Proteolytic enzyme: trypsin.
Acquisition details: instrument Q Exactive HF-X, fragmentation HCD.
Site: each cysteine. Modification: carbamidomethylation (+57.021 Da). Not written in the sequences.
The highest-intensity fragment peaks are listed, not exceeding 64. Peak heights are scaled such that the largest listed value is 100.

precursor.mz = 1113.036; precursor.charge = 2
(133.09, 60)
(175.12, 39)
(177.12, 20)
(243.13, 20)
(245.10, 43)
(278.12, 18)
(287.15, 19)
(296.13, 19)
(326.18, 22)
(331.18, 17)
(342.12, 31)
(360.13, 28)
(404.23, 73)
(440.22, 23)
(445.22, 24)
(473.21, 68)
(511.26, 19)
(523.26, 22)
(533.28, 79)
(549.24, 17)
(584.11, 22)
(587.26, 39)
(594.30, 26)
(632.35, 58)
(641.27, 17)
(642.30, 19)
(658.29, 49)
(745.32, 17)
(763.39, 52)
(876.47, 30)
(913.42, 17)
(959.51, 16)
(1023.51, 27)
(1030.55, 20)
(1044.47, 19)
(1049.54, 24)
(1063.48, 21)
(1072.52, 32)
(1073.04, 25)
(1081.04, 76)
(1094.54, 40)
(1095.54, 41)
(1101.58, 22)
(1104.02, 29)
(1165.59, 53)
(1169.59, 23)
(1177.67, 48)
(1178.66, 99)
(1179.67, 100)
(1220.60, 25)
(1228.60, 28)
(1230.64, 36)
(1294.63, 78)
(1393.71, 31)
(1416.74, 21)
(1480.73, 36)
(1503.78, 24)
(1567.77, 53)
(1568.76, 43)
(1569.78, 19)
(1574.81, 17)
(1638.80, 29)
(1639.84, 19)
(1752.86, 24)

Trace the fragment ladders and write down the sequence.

The precursor, m/z 1113.036 with charge state 2+, has neutral mass 2224.057 Da.

Take water plus a proton (19.018) as the start and read the y series from the C-terminus:
y1 175.12: +156.10 = R
y(n) 404.23: +229.11 = tentatively Q + T, order unknown
y(n) 533.28: +129.05 = E
y(n) 632.35: +99.07 = V
y(n) 763.39: +131.04 = M
y(n) 876.47: +113.08 = L/I
y(n) 1023.51: +147.04 = M(+15.99)
y(n) 1094.54: +71.03 = A
y(n) 1165.59: +71.05 = A
y(n) 1294.63: +129.04 = E
y(n) 1393.71: +99.08 = V
y(n) 1480.73: +87.02 = S
y(n) 1567.77: +87.04 = S
y(n) 1638.80: +71.03 = A
MH+ - last y ion: 586.26 = an unresolved gap

From the N-terminus, the b series, with one proton (1.007) as its origin:
b2 245.10: +244.09 = tentatively M(+15.99) + P, order unknown
b3 360.13: +115.03 = D
b4 473.21: +113.08 = L/I
b5 587.26: +114.05 = N
b6 658.29: +71.03 = A
b7 745.32: +87.03 = S

Sequence with mass gaps: [244.09 Da]DLNASSVEAAM[+15.9949]LMVE[229.11 Da]R. Leu and Ile weigh the same, so both are written L.

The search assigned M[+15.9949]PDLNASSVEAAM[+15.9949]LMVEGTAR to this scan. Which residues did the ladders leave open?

244.09: M[+15.9949]P, 244.088 by calculation
229.11: GTA, 229.106 by calculation
Whole peptide: calculated 2224.017 Da, measured 2224.057.

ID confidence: confident, 99%
Ions assigned: {"y1": 175.12, "b2": 245.10, "b3-CH4SO": 296.13, "int(PDL)": 326.18, "b3-H2O": 342.12, "b3": 360.13, "y4": 404.23, "int(PDLN)": 440.22, "a4": 445.22, "b4": 473.21, "int(PDLNA)": 511.26, "b5-CH4SO": 523.26, "y5": 533.28, "b5": 587.26, "b6-CH4SO": 594.30, "y6": 632.35, "b6-NH3": 641.27, "b6": 658.29, "b7": 745.32, "y7": 763.39, "y8": 876.47, "b9-H2O": 913.42, "y9-CH4SO": 959.51, "y9": 1023.51, "y10-CH4SO": 1030.55, "precursor-CH4SO++": 1081.04, "y10": 1094.54, "y10 13C": 1095.54, "precursor-H2O++": 1104.02, "y11": 1165.59, "y12-CH4SO": 1230.64, "y12": 1294.63, "y13": 1393.71, "y14-CH4SO": 1416.74, "y14": 1480.73, "y15-CH4SO": 1503.78, "y15": 1567.77, "y16-CH4SO": 1574.81, "y16": 1638.80, "y17": 1752.86}